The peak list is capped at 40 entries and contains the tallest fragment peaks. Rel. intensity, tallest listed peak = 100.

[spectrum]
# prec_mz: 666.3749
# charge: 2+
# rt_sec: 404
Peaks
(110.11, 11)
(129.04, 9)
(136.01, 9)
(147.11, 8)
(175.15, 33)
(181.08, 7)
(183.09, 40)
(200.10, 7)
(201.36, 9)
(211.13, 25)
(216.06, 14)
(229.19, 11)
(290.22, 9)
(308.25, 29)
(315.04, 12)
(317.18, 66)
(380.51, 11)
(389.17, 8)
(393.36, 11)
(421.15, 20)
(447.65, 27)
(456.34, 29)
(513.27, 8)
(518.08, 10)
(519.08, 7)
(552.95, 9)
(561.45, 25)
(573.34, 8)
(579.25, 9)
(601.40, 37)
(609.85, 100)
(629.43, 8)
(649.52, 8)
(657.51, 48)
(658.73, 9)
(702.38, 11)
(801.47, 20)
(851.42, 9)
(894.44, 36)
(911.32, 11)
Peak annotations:
y1 175.15
a2 183.09
b2 211.13
y2-NH3 229.19
b3-H2O 290.22
b3 308.25
y3 317.18
a4 393.36
b4 421.15
y8++ 456.34
y9++ 513.27
b5 518.08
y5 or y10++ 561.45
y11++ 609.85
prec-H2O++ 657.51
y8-NH3 894.44
y8 911.32
Ranked matches: {"LPPLPPREDAAR": "confident"}
Modified residues: none
Backbone bonds with an ion: 7 of 11
Neutral mass: 1330.735 Da
Order not fixed by the main ion series: P6-D9

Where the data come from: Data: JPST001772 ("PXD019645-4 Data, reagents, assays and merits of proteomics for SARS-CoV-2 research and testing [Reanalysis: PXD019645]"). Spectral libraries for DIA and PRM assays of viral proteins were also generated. Cell lysates digested, fractionated, analysed by LC-MS/MS on an Orbitrap Fusion Lumos. The proteins were cleaved with trypsin. Spectra were acquired on Orbitrap Fusion Lumos. Fragment m/z values are accurate only to about 0.5.